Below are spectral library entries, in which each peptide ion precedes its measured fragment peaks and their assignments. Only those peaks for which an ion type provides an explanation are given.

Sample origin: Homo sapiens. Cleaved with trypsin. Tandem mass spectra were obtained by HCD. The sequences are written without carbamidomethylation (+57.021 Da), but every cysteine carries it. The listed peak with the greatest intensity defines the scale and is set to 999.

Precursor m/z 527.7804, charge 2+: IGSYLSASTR
136.076:974 <imm. Y>
143.118:321 <a(2)>
171.112:330 <b(2)>
175.119:315 <y(1)>
434.239:269 <y(4)>
521.270:999 <y(5)>
634.353:577 <y(6)>
797.410:372 <y(7)>
884.449:417 <y(8)>
941.475:982 <y(9)>
Match confidence: 0.99

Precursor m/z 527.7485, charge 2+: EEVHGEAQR
101.072:206 <imm. Q>
110.072:607 <imm. H>
175.119:164 <y(1)>
231.098:129 <a(2)>
237.133:95 <int(VH)>
241.081:72 <b(2)-H2O>
259.093:260 <b(2)>
349.172:713 <y(6)^2>
374.214:131 <y(3)>
398.707:174 <y(7)^2>
477.207:76 <b(4)-H2O>
495.220:66 <b(4)>
503.263:92 <y(4)>
518.745:226 <parent-H2O^2>
560.280:999 <y(5)>
697.339:538 <y(6)>
796.404:125 <y(7)>
Match confidence: 0.99